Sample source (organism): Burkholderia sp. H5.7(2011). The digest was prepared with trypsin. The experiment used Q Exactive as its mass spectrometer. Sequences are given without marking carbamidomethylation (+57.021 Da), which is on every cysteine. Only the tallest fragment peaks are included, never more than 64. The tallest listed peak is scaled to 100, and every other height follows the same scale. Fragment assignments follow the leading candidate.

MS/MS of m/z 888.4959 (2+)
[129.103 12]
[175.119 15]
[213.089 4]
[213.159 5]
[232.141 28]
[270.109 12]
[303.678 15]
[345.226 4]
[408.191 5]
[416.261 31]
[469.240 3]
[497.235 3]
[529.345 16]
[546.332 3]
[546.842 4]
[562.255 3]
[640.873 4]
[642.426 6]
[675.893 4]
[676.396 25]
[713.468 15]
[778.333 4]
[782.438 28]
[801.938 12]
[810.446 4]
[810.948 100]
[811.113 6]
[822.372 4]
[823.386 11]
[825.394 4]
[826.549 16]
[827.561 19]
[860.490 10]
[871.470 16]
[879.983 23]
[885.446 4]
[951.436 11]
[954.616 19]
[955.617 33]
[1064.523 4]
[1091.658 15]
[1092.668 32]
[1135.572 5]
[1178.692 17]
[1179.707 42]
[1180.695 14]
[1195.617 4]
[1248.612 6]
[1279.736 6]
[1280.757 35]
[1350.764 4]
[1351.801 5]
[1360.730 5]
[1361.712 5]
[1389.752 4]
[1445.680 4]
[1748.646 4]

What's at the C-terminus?
Arginine, symbol R.

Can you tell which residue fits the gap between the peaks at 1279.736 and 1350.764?
The gap comes to 71.028. The residue that fits is alanine (A), residue mass 71.037.

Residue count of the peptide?
18 residues in total.

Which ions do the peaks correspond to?
ion	m/z
y1 +R	175.119
y2 +G	232.141
y3 +L	345.226
y4 +A	416.261
y5 +I	529.345
y6 +L	642.426
y7 +A	713.468
y8 +L	826.549
y9 +Q	954.616
y10 +H	1091.658
y10^2+	546.332
y11 +S	1178.692
y12 +T	1279.736
y13 +A	1350.764
y13^2+	675.893
y16^2+ +GPD	810.446
b6	497.235
b9 +TSH	822.372
b14	1360.730
y16-NH3^2+	801.938
b5-H2O	408.191
a2	129.103
a6	469.240
precursor-NH3^2+	879.983
int. GPD	270.109

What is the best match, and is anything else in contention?
GVGPDATSHQLALIALGR, probability 0.99

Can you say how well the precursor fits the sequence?
Theory gives m/z 888.4918; the error is then +4.7 ppm.

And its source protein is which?
Lytic transglycosylase (CO711_07575, A0AAP4RNX8, Burkholderia cepacia), residues 242 to 259; number of other genes with the same peptide: 3.